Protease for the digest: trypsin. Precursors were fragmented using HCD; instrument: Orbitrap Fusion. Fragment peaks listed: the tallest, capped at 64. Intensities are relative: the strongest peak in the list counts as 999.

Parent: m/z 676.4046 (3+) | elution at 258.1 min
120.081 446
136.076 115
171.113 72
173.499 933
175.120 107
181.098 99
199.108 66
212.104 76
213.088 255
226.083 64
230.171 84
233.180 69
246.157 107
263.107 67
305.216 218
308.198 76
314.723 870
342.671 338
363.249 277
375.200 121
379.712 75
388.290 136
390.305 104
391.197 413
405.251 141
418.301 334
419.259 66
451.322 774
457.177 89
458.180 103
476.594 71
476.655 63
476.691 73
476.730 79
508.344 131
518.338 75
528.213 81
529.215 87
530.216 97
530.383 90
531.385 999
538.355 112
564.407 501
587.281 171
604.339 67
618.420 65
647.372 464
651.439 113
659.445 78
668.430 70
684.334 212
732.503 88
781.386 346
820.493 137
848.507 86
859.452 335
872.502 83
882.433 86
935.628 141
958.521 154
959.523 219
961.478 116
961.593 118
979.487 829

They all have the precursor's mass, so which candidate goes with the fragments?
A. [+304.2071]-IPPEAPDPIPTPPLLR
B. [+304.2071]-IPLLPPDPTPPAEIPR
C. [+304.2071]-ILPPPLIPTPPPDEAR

[+304.2071]-ILPPPLIPTPPPDEAR, listed as C.

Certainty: probable, 90%
Peak labels: {"531.385": "b2", "979.487": "y9", "391.197": "y7^2+", "781.386": "y7", "342.671": "y6^2+", "418.301": "b1", "305.216": "intact tag", "684.334": "y6", "587.281": "y5", "935.628": "b6", "405.251": "internal LPPP", "375.200": "y3", "961.478": "y9-H2O", "175.120": "y1", "246.157": "y2", "390.305": "a1", "882.433": "y8", "308.198": "internal LPP", "518.338": "internal PPPLI"}